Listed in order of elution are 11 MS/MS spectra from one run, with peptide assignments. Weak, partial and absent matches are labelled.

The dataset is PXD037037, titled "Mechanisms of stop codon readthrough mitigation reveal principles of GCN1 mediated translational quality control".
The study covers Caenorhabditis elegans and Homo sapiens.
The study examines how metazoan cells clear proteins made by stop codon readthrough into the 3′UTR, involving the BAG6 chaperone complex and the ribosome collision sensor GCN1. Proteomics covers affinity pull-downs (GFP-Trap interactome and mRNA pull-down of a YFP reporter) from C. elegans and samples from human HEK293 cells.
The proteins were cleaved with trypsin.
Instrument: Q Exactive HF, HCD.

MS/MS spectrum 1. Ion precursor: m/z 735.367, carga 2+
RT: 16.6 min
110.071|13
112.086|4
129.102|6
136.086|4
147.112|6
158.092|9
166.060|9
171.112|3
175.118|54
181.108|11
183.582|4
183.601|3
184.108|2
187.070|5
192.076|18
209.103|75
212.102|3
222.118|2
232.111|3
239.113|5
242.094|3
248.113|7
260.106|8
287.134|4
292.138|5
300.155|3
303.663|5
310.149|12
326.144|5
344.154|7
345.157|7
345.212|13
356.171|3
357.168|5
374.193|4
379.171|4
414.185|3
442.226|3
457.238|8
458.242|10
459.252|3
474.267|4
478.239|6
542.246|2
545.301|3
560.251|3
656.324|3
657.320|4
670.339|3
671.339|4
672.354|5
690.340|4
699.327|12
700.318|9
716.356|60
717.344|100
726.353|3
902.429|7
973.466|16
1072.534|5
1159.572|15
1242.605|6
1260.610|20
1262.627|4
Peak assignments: none
Potential peptides: not identified

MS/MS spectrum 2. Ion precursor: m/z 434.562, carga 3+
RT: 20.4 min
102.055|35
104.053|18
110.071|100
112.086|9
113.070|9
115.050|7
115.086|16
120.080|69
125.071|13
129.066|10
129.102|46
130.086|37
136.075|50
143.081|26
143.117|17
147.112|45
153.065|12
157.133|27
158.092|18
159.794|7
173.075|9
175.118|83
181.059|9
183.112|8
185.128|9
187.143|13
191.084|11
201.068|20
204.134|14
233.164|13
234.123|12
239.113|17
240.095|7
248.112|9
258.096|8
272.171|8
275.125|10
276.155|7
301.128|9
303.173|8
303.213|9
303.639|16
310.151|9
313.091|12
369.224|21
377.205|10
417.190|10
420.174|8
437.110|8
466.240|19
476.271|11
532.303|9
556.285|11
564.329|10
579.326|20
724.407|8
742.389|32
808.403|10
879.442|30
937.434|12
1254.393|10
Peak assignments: 175.118: y1 +R, 303.173: y2 +Q, 466.240: y3 +Y, 579.326: y4 +L, 742.389: y5 +Y, 879.442: y6 +H, 185.128: b2 +LA, 158.092: y1-NH3, 157.133: a2, 310.151: internal-ATH, 110.071: immonium H, 112.086: immonium R-NH3, 136.075: immonium Y
Potential peptides:
1) LATHHYLYQR (98%)
PTMs: none
Share of listed intensity explained: 36%
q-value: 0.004
Organism: Homo sapiens

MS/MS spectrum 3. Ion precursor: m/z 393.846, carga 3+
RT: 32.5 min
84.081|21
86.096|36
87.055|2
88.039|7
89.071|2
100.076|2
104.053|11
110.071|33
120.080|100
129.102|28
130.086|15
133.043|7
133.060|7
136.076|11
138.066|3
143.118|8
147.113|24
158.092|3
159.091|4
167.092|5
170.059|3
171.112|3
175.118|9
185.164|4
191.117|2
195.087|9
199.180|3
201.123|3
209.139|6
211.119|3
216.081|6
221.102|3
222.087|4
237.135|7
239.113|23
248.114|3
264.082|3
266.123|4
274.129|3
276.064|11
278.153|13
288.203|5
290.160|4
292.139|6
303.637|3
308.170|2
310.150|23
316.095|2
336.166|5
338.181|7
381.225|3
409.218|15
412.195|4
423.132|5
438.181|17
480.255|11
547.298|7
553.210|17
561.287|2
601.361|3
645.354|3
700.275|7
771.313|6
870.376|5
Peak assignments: 147.113: y1 +K, 278.153: y2 +M, 438.181: y3 +C[Carbamidomethyl], 553.210: y4 +D, 700.275: y5 +F, 771.313: y6 +A, 870.376: y7 +V, 310.150: b3 +ATH, 409.218: b4 +V, 480.255: b5 +A, 129.102: y1-H2O, 130.086: y1-NH3, 292.139: b3-H2O, 381.225: a4, 143.118: internal-VA-CO, 171.112: internal-VA, 209.139: internal-HV-CO, 211.119: internal-TH-CO, 221.102: internal-TH-H2O, 237.135: internal-HV, 239.113: internal-TH, 276.064: internal-DC[Carbamidomethyl], 308.170: internal-HVA, 338.181: internal-THV, 423.132: internal-FDC[Carbamidomethyl], 84.081: immonium K-NH3, 88.039: immonium D, 104.053: immonium M, 110.071: immonium H, 120.080: immonium F, 133.043: immonium C(cam)
Potential peptides:
1) ATHVAFDC[Carbamidomethyl]MK (99%)
PTMs: carbamidomethylation on C8
Share of listed intensity explained: 73%
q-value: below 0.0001
Organism: Homo sapiens

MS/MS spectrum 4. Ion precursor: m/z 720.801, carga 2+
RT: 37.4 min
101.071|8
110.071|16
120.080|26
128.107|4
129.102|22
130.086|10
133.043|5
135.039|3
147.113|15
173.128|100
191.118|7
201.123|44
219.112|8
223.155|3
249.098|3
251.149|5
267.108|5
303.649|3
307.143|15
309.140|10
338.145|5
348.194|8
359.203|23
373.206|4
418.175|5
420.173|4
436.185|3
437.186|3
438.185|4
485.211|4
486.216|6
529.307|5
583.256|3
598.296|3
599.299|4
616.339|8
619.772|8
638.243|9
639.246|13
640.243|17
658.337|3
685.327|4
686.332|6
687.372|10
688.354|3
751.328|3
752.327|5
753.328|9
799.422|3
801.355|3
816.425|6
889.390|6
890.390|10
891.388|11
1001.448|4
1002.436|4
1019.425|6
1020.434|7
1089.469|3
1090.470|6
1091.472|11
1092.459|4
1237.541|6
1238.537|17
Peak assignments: none
Potential peptides: no reliable match

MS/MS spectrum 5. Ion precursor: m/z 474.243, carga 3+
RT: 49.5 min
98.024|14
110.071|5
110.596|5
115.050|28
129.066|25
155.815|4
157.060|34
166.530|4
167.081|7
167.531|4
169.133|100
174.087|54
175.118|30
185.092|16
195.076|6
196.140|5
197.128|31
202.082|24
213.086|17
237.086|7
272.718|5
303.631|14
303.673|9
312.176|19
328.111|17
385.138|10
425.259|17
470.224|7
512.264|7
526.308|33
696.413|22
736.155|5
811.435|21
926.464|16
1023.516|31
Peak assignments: none
Potential peptides: no confident match

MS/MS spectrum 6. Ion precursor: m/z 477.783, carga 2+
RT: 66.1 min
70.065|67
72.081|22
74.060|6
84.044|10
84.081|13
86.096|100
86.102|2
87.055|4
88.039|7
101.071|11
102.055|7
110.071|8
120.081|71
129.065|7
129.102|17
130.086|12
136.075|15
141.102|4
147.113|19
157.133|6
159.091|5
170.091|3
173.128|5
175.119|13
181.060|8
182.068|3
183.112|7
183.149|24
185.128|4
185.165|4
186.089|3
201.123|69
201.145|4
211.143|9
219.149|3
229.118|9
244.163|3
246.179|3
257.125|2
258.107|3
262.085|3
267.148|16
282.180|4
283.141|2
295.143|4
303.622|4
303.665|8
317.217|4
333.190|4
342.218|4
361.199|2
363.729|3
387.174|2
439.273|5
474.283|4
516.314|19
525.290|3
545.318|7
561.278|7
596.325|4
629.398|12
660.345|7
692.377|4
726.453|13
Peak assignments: 147.113: y1 +K, 317.217: y3 +GI, 516.314: y5 +AQ, 629.398: y6 +L, 726.453: y7 +P, 363.729: y7(2+), 229.118: b2 +DL, 129.102: y1-H2O, 130.086: y1-NH3, 88.039: a1, 201.123: a2, 157.133: internal-LA-CO, 183.149: internal-LP-CO, 185.128: internal-LA, 211.143: internal-LP, 257.125: internal-AQG, 282.180: internal-PLA, 70.065: immonium P, 84.044: immonium Q-NH3, 84.081: immonium K-NH3, 86.096: immonium L/I, 101.071: immonium Q
Potential peptides:
1) DLPLAQGIK (75%)
2) another sequence or form (25%)

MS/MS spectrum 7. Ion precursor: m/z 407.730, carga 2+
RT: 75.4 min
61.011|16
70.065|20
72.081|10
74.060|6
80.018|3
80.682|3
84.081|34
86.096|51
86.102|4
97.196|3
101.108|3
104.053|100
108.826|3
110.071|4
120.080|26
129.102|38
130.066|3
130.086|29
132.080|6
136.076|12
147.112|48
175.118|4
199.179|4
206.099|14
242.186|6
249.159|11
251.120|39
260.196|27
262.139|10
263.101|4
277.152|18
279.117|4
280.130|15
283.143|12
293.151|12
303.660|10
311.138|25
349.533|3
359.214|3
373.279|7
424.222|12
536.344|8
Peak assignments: none
Potential peptides: unknown

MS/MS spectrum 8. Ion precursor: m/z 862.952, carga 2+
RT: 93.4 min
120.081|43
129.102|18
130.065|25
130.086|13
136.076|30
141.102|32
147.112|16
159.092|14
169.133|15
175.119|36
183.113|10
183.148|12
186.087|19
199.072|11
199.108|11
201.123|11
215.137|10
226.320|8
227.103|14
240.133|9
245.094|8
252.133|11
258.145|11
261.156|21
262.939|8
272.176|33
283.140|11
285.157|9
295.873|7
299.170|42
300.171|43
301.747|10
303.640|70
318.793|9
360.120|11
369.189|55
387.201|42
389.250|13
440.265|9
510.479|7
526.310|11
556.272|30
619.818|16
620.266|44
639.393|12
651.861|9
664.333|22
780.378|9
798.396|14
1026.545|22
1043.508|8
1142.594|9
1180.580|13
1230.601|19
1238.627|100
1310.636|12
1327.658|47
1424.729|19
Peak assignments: none
Potential peptides: unidentified

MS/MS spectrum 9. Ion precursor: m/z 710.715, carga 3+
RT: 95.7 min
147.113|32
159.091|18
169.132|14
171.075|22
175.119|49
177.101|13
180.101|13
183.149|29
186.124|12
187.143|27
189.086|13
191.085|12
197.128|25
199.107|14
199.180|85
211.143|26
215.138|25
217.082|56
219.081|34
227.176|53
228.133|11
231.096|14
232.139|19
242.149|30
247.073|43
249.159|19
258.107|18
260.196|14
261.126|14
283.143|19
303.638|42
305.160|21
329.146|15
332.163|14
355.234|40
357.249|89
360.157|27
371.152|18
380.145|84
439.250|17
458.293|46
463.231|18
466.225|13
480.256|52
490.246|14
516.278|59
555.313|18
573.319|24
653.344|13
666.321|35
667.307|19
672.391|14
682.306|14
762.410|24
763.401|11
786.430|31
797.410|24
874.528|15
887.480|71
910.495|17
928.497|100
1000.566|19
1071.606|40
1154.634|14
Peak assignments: none
Potential peptides: none found

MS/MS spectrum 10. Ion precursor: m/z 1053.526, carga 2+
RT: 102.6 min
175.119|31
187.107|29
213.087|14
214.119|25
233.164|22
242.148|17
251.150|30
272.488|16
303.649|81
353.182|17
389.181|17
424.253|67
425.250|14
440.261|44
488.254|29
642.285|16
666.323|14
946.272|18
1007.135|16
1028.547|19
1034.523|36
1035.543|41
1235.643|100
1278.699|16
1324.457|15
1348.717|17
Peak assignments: none
Potential peptides: no confident match

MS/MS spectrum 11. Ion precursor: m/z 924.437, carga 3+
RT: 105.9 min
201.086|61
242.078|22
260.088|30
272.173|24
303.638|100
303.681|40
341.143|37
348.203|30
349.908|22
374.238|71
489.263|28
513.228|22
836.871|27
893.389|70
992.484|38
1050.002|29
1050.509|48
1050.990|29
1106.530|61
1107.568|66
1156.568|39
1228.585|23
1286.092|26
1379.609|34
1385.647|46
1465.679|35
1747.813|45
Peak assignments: none
Potential peptides: no confident match